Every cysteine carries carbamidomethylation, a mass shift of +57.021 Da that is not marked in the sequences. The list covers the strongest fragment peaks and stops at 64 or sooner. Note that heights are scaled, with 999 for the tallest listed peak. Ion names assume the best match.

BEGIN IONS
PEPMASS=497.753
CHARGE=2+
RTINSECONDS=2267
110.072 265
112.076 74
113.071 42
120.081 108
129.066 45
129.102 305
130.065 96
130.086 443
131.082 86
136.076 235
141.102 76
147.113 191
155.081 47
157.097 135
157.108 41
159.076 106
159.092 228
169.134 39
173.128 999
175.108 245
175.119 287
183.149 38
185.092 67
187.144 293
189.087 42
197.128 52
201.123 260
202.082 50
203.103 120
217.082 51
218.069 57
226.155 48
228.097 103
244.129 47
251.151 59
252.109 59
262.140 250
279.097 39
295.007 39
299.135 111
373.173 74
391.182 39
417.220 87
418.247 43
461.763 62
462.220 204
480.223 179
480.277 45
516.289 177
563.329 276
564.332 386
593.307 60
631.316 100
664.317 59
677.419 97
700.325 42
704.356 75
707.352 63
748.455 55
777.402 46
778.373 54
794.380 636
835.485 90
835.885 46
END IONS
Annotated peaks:
157.108  y1-H2O+
173.128  a2+
175.119  y1+
201.123  b2+
480.223  y4+
593.307  y5+
707.352  y6+
794.380  y7+
Candidate: SISNISSMR [98%]
Modified residues: none; Molecular formula: C39H71N13O15S; Bond coverage: 5 of 8; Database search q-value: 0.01; From protein: Large ribosomal subunit protein uL4m (A0A0F7SL10); Protein's organism: Phaffia rhodozyma; Neutral mass: 993.491 Da

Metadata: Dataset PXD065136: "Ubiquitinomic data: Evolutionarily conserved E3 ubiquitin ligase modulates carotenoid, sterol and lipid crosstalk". The analysed material came from Phaffia rhodozyma. The sample: strain: CBS 6938; genotype: wild type; material: cells; time: 12 h culture; extract: K-ε-GG ubiquitin remnant peptide enrichment. Proteins were cut into peptides with trypsin. Spectra were acquired by HCD fragmentation; the instrument was Q Exactive HF-X.